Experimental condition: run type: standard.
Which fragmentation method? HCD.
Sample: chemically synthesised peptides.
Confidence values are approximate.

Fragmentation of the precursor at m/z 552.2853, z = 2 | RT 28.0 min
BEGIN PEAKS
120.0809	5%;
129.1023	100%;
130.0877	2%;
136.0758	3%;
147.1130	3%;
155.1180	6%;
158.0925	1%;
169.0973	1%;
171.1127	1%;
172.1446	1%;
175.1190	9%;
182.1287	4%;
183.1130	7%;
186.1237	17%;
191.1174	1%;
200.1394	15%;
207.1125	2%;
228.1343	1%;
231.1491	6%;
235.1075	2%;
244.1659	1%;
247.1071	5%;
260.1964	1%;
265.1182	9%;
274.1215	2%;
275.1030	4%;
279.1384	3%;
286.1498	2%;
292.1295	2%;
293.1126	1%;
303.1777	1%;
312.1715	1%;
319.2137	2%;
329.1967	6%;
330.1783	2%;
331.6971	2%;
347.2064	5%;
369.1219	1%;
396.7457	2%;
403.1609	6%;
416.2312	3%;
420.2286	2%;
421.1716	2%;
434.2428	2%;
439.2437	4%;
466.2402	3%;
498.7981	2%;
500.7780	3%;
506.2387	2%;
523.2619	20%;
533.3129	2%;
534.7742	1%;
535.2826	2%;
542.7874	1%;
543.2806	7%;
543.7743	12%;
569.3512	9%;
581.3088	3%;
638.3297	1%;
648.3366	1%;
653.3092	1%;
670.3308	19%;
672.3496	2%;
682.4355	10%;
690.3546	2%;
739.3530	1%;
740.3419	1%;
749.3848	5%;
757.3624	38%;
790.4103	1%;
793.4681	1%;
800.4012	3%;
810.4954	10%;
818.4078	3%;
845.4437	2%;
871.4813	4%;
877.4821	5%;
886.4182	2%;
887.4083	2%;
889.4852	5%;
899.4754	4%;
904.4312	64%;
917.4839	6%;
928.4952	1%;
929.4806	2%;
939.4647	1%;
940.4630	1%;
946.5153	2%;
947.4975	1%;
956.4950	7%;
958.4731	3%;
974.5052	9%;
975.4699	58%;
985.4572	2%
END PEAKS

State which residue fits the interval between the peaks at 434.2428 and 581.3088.
Spacing 147.0660 -> phenylalanine (F), residue mass 147.0684.

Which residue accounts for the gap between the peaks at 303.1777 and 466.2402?
The distance between the peaks is 163.0625, which fits the residue mass of tyrosine (Y), 163.0633.

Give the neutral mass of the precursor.
The expression (m/z − 1.00728) × 2 evaluates to 1102.556 Da.

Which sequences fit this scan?
KAFSFGYQR, high, 99%

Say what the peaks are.
120.08 is F immonium, 136.08 is Y immonium, 158.09 is y1-NH3+, 172.14 is a2+, 175.12 is y1+, 182.13 is b2-H2O+, 183.11 is b2-NH3+, 200.14 is b2+, 207.11 is int. FS-CO, 235.11 is int. FS, 286.15 is y2-NH3+, 292.13 is int. YQ, 303.18 is y2+, 319.21 is a3+, 329.20 is b3-H2O+, 330.18 is b3-NH3+, 347.21 is b3+, 416.23 is b4-H2O+, 434.24 is b4+, 466.24 is y3+, 506.24 is y4-NH3+, 523.26 is y4+, 543.28 is parent-H2O++, 543.77 is parent-NH3++, 581.31 is b5+, 638.33 is b6+, 653.31 is y5-NH3+, 670.33 is y5+, 739.35 is y6-H2O+, 740.34 is y6-NH3+, 757.36 is y6+, 886.42 is y7-H2O+, 887.41 is y7-NH3+, 904.43 is y7+, 975.47 is y8+

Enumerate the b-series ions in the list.
b2, b3, b4, b5 and b6.

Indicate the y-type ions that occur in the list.
y1, y2, y3, y4, y5, y6, y7 and y8.

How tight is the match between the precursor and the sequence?
Compared with the calculated m/z (552.2853), the error amounts to +0.1 ppm.